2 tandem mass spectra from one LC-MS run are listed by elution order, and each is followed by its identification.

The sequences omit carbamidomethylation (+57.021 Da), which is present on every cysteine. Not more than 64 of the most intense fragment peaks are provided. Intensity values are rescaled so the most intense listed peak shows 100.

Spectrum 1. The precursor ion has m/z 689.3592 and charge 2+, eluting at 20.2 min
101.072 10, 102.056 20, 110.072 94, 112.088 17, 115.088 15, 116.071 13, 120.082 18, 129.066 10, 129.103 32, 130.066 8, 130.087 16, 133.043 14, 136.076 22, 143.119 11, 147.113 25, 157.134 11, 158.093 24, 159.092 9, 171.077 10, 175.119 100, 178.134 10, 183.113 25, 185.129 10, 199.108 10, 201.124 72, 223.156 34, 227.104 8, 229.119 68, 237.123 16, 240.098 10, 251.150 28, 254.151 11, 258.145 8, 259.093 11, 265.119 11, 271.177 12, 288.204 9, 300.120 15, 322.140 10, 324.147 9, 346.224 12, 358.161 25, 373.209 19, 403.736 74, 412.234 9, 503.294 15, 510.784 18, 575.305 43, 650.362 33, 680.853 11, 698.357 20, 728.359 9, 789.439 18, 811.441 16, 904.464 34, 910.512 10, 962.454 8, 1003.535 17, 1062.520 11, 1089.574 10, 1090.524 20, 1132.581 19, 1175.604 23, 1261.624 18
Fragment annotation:
175.119 y1
288.204 y2
503.294 y4
650.362 y5
403.736 y6^2
510.784 y8^2
575.305 y9^2
229.119 b2
358.161 b3
728.359 b6
962.454 b8
1090.524 b9
158.093 y1-NH3
271.177 y2-NH3
789.439 y6-NH3
904.464 y7-NH3
1003.535 y8-NH3
1132.581 y9-NH3
1261.624 y10-NH3
201.124 a2
1062.520 a9
680.853 precursor-NH3^2
259.093 internal-EE
101.072 Imm-Q
102.056 Imm-E
112.088 Imm-R-NH3
120.082 Imm-F
Assignment: VEEVDRFSQLR, probability 0.99
Modified residues: none

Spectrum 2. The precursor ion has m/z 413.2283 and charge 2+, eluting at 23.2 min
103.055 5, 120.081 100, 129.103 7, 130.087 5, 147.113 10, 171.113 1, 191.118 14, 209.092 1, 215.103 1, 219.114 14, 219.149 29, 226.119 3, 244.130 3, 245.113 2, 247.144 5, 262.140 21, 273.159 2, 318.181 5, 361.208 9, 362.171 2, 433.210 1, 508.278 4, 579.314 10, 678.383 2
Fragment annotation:
147.113 y1
262.140 y2
579.314 y5
678.383 y6
247.144 b2
129.103 y1-H2O
130.087 y1-NH3
244.130 y2-H2O
245.113 y2-NH3
219.149 a2
318.181 internal-GFL
433.210 internal-GFLD
120.081 Imm-F
Assignment: FVGFLDK, probability 0.99
Modified residues: none

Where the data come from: Proteins were digested with trypsin. Note that the data were acquired on Q Exactive with HCD fragmentation.